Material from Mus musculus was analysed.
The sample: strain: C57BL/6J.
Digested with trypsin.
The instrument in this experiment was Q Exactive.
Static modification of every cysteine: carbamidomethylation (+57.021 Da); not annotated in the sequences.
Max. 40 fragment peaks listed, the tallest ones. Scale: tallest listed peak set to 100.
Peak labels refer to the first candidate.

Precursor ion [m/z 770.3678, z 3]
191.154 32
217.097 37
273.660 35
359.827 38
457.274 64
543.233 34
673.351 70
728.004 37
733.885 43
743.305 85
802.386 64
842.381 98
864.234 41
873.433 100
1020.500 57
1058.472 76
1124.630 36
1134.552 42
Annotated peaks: 457.274 = y4-H2O | 543.233 = b4 | 673.351 = y6 | 743.305 = b6 | 802.386 = y7 | 842.381 = b7 | 873.433 = y8 | 1020.500 = y9 | 1058.472 = b9-H2O | 1134.552 = y10
Sequence: NHYQAEVFSVNFAES[-18.0106]EEAKK, probability 0.10; alternatively NHYQAEVFSVNFAESEE[-18.0106]AKK, probability 0.10; alternatively NHYQAEVFSVNFAESE[-18.0106]EAKK, probability 0.05
Positional isomers that this scan does not fully resolve.
Neutral mass: 2308.082 Da